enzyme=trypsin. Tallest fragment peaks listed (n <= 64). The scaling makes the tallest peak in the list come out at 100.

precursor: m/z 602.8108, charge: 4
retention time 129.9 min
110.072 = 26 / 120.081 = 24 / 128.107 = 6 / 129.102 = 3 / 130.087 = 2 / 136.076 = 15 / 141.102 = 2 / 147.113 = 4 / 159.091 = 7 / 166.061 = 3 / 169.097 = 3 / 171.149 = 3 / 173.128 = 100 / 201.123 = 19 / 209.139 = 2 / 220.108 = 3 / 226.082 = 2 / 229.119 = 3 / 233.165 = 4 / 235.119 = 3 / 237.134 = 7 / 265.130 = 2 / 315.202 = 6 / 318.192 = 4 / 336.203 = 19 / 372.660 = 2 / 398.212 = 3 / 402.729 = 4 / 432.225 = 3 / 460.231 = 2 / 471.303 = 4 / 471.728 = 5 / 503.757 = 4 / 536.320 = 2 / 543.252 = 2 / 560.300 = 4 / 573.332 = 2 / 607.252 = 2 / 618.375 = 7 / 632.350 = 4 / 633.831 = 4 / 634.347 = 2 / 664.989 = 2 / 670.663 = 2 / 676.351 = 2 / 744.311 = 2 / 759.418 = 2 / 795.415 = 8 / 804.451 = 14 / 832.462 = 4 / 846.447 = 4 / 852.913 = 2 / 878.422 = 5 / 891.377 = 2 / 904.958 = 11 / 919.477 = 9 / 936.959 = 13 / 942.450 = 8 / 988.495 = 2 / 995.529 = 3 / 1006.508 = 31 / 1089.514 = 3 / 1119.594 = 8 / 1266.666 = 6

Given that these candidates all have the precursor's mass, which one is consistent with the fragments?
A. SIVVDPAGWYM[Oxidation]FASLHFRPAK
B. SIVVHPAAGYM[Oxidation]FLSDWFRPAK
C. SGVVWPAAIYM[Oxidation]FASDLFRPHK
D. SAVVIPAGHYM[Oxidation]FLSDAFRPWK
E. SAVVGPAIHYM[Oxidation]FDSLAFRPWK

It's B: SIVVHPAAGYM[Oxidation]FLSDWFRPAK. The matched b and y ions number 6 for A, 20 for B, 1 for C, 12 for D and 9 for E.

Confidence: 99%
Marked peaks: {"110.072": "immonium H", "120.081": "immonium F", "129.102": "y1-H2O", "130.087": "y1-NH3", "136.076": "immonium Y", "141.102": "internal PA-CO", "147.113": "y1", "159.091": "immonium W", "169.097": "internal PA", "173.128": "a2", "201.123": "b2", "209.139": "internal VH-CO", "235.119": "internal HP", "237.134": "internal VH", "315.202": "y3", "336.203": "internal VVH", "402.729": "y6++", "471.303": "y4", "503.757": "y8++", "536.320": "b5", "560.300": "y9++", "607.252": "internal PAAGYM[Oxidation]", "618.375": "y5", "633.831": "y10++", "670.663": "y17+++", "804.451": "y6", "832.462": "b9", "852.913": "y14++", "904.958": "y16-CH4SO++", "919.477": "y7", "936.959": "y16++", "988.495": "y8-H2O", "995.529": "b10", "1006.508": "y8", "1119.594": "y9", "1266.666": "y10"}